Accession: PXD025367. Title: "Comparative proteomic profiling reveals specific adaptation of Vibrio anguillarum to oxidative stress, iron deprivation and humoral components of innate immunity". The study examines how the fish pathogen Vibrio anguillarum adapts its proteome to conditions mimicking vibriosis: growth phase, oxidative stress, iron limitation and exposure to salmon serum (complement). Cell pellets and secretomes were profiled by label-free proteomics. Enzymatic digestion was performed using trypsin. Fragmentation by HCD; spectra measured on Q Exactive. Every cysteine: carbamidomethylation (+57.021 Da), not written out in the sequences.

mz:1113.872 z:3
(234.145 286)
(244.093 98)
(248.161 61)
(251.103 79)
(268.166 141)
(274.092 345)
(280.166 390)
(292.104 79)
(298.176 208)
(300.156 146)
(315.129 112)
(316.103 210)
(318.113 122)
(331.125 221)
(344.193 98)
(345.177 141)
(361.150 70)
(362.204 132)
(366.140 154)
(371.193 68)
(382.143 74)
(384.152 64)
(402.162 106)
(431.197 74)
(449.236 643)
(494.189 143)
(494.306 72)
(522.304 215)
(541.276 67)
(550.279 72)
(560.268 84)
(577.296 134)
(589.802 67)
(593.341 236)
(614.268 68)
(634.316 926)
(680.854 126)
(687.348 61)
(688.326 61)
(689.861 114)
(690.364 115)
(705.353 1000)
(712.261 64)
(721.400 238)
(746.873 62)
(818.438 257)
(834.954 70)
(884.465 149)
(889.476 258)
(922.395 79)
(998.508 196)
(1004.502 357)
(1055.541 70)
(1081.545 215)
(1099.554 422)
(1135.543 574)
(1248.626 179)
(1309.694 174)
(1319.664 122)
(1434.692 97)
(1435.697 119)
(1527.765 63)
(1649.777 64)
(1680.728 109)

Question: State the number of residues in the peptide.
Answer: Residue count: 31.

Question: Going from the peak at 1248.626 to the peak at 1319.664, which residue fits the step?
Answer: The observed gap, 71.038, agrees with the residue mass of alanine (A), 71.037.

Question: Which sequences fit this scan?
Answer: ATIVHAQYNTPISMYSQDAIMDAIAGQSQSK
Reliability: very strong

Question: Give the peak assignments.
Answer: 234.145 = y2 | 244.093 = internal-QD | 251.103 = internal-YS | 268.166 = b3-H2O | 280.166 = internal-PIS-H2O | 298.176 = internal-PIS | 300.156 = internal-DAI | 315.129 = internal-QDA | 318.113 = internal-MDA | 331.125 = internal-SQD | 344.193 = y3-H2O | 345.177 = y3-NH3 | 362.204 = y3 | 371.193 = internal-DAIA | 382.143 = internal-SMY | 402.162 = internal-SQDA | 431.197 = internal-DAIM | 449.236 = y4 | 494.189 = internal-YSQD | 494.306 = a5 | 522.304 = b5 | 541.276 = b10-H2O++ | 550.279 = b10++ | 560.268 = y5-NH3 | 577.296 = y5 | 589.802 = b11-H2O++ | 593.341 = b6 | 634.316 = y6 | 687.348 = y7-H2O | 688.326 = y7-NH3 | 689.861 = b13-H2O++ | 690.364 = b13-H2O++ M+1 | 705.353 = y7 | 721.400 = b7 | 818.438 = y8 | 884.465 = b8 | 889.476 = y9 | 998.508 = b9 | 1004.502 = y10 | 1081.545 = b10-H2O | 1099.554 = b10 | 1135.543 = y11 | 1248.626 = y12 | 1309.694 = b12 | 1319.664 = y13 | 1434.692 = y14 | 1435.697 = y14 M+1 | 1527.765 = b14 | 1649.777 = y16

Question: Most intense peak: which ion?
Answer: m/z 705.353 is assigned as y7, that is, the last 7 residues (AGQSQSK), charge 1+.

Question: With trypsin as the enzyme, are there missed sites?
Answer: Count: 0.

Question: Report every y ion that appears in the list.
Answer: y2, y3, y4, y5, y6, y7, y8, y9, y10, y11, y12, y13, y14 and y16.

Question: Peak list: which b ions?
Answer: b5, b6, b7, b8, b9, b10, b12 and b14.